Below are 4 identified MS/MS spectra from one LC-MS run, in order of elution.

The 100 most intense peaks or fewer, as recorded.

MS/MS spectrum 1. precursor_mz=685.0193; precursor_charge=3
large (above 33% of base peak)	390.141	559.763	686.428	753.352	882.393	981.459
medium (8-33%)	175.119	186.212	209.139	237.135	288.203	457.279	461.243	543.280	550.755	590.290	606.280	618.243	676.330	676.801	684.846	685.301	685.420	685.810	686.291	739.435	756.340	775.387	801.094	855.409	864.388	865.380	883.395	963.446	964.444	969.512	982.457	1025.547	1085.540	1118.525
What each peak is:
756.340  b8
461.243  y5
855.409  b9
1085.540  y12
775.387  y8
590.290  b13++
543.280  y12++
First choice: YAHAQGGAVLPGGVNTVDGAAK
Match probability: 0.90
Other possibilities: none found
Modifications: none

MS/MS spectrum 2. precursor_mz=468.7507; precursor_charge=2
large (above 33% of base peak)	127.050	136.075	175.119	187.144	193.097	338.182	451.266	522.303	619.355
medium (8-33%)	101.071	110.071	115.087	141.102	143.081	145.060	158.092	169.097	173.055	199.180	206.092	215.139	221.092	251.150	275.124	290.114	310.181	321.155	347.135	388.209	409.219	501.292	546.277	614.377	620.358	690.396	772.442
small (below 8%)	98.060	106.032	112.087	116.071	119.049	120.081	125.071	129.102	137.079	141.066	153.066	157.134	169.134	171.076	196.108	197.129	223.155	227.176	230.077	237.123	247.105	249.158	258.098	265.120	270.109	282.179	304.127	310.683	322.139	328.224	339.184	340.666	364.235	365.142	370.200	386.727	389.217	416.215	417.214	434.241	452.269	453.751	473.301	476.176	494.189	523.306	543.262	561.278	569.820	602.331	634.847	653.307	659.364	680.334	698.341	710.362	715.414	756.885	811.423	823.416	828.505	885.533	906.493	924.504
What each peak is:
136.075  imm(Y)
338.182  y2
175.119  y1
321.155  y2-NH3
158.092  y1-NH3
823.416  y6
137.079  imm(Y) isotope
339.184  y2 isotope
653.307  y4
112.087  imm(R-NH3)
First choice: LGIEWYR
Match probability: 0.85
Other possibilities: none found
Modifications: none

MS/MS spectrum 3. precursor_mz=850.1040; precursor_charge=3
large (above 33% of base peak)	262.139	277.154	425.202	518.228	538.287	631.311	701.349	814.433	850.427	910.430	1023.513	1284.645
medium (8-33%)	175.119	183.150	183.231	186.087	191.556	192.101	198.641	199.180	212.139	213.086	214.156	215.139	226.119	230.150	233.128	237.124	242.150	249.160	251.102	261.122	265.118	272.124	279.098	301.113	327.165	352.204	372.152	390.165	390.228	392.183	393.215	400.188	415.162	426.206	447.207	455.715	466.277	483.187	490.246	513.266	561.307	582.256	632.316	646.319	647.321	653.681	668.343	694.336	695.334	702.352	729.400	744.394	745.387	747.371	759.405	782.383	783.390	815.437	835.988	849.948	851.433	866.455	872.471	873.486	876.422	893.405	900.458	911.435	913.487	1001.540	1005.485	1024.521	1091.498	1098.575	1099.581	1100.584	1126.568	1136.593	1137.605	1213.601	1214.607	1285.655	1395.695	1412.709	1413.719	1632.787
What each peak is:
425.202  y3
701.349  y5
814.433  y6
1023.513  b8
538.287  y4
631.311  PYEQL internal
262.139  y2
910.430  b7
277.154  LY internal
1284.645  y11
1213.601  y10
242.150  QL internal
1098.575  y9
911.435  b7 isotope
913.487  y7
390.165  PYE internal
455.715  b7++
702.352  y5 isotope
815.437  y6 isotope
1214.607  y10 isotope
1024.521  b8 isotope
237.124  a2
1285.655  y11 isotope
186.087  GQ internal
426.206  y3 isotope
301.113  DGQ internal
261.122  PY internal
265.118  b2
1005.485  b8-H2O
1137.605  b9 isotope
1412.709  y12
249.160  LY-CO internal
233.128  PY-CO internal
230.150  TK internal
782.383  b6
1136.593  b9
893.405  b7-NH3
372.152  QADG internal
1395.695  y12-NH3
744.394  PYEQLL internal
251.102  YD-CO internal
1100.584  y9 2nd isotope
1099.581  y9 isotope
632.316  PYEQL internal isotope
783.390  b6 isotope
212.139  TK-H2O internal
1413.719  y12 isotope
393.215  b3
447.207  b7-NH3++
279.098  YD internal
392.183  IYD internal
327.165  b5++
214.156  QL-CO internal
668.343  b11++
First choice: YTKPYEQLLQADGQVLYIYDK
Match probability: 0.99
Other possibilities: none found
Modifications: none

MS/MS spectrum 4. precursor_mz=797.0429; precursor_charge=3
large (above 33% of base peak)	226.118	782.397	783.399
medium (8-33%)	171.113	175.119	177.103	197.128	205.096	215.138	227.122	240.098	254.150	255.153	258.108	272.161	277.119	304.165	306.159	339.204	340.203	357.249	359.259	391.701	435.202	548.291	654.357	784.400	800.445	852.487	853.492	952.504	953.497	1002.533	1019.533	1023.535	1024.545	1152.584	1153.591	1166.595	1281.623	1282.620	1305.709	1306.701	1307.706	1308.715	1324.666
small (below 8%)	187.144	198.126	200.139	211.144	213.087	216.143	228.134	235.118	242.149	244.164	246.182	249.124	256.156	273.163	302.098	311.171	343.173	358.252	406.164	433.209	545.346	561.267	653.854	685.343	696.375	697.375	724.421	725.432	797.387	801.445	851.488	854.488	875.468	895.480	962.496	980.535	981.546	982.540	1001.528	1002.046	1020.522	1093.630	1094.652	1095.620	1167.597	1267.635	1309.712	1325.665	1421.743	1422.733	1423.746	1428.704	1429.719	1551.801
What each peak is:
782.397  y6
783.399  y6 isotope
952.504  y8
1023.535  y9
391.701  y6++
339.204  AGIP internal
175.119  y1
1152.584  y10
306.159  y2
1024.545  y9 isotope
1281.623  y11
784.400  y6 2nd isotope
258.108  EAG internal
240.098  EAG-H2O internal
1282.620  y11 isotope
548.291  y4
304.165  b3
435.202  y3
1153.591  y10 isotope
302.098  GDE internal
685.343  y5
343.173  y5++
561.267  b5
242.149  AGI internal
433.209  b4
1428.704  y12
895.480  y7
1429.719  y12 isotope
First choice: VGFEQVGDEFEEAGIPHIEMR
Match probability: 0.99
Other possibilities: none found
Modifications: none

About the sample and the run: Sampled organism(s): Cupriavidus metallidurans CH34. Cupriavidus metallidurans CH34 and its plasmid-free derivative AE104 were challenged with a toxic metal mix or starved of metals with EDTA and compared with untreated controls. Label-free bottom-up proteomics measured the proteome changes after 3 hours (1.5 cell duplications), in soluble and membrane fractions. The sample: medium: Tris-buffered mineral salt medium with sodium gluconate. The digesting enzyme was trypsin. How were the spectra acquired? On Orbitrap Exploris 480, using HCD.